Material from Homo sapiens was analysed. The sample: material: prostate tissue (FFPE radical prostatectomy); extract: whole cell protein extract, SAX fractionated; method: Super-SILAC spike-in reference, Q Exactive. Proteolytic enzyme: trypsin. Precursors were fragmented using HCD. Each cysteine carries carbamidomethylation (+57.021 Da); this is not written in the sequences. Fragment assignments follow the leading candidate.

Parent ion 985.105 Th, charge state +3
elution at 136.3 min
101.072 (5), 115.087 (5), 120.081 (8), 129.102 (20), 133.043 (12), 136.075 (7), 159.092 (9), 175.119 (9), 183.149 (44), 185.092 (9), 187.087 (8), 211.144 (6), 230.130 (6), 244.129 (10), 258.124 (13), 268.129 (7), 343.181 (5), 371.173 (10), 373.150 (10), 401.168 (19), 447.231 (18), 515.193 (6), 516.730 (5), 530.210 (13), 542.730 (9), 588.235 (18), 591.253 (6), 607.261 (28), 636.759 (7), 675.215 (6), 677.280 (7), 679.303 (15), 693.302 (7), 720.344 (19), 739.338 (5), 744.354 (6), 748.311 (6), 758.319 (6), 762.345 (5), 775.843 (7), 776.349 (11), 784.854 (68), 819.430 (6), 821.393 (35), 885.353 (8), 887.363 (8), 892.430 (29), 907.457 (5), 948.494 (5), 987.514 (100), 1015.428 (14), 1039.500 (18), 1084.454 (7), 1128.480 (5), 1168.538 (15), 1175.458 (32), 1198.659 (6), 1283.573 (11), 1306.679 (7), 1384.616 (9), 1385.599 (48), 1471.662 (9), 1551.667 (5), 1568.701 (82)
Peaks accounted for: y1 at 175.119; y4 at 447.231; y5 at 607.261; y6 at 720.344; y7 at 821.393; y8 at 892.430; y9 at 1039.500; y10 at 1168.538; y11 at 1283.573; y12 at 1384.616; y14 at 1568.701; y14^2+ at 784.854; b2 at 258.124; b3 at 373.150; b7 at 887.363; b8 at 1015.428; b9 at 1175.458; b9^2+ at 588.235; b10^2+ at 636.759; b11 at 1385.599; b11^2+ at 693.302; y14-H2O^2+ at 775.843; b13-H2O at 1551.667; a2 at 230.130; PI-CO internal at 183.149; PS internal at 185.092; PI internal at 211.144; N(deam)K internal at 244.129; CPI internal at 371.173; PSTD internal at 401.168; PCEQ internal at 515.193; PSTDE internal at 530.210; PSTDEF internal at 677.280; immonium Q at 101.072; immonium F at 120.081; immonium C(cam) at 133.043; immonium W at 159.092; y14-H2O^2+ isotope at 776.349
Proposed peptides:
#1 AWN(deam)KPCEQCPIPSTDEFATLCGSQR	confident
Calculated monoisotopic mass: 2952.2841 Da
Cleavages seen: 17 of 24
Source protein: Fibrillin-1 (FBN1, P35555)
Neutral mass: 2952.293 Da
Residues the ladder does not order: A1-W2, K4-E7, P12-S13, G22-Q24